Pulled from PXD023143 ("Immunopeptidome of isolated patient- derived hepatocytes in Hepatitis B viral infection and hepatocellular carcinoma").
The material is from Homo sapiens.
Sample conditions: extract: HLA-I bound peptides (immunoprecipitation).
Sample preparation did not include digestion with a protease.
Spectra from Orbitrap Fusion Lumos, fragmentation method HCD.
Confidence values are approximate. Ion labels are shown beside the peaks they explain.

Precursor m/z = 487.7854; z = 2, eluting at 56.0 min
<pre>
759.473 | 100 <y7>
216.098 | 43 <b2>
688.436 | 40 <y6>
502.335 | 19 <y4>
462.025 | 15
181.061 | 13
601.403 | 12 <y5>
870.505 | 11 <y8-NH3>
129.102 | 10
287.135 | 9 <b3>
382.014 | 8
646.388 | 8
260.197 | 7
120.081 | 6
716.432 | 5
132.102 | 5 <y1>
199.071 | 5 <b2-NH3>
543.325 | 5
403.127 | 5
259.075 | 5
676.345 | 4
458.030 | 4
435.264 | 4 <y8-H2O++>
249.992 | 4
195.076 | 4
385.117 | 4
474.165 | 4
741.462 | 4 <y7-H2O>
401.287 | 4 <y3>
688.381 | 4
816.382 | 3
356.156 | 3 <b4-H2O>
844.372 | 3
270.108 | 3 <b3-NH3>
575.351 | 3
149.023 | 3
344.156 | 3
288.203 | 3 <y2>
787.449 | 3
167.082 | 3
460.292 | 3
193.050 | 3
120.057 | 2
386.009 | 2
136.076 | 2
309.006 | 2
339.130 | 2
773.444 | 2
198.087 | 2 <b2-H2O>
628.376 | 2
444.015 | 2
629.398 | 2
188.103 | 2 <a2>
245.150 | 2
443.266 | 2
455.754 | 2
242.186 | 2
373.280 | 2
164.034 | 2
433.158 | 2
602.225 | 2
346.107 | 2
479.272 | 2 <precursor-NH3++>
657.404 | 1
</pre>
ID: SQASVTIRI
Match probability: 0.99
Competing matches: none
PTMs: none | Chemical formula: C41H75N13O14 | Calculated monoisotopic mass: 973.5556 Da | Intensity explained: 60% | Organism: Homo sapiens | Neutral mass: 973.556 Da | Residues whose order the peaks leave open: S1-Q2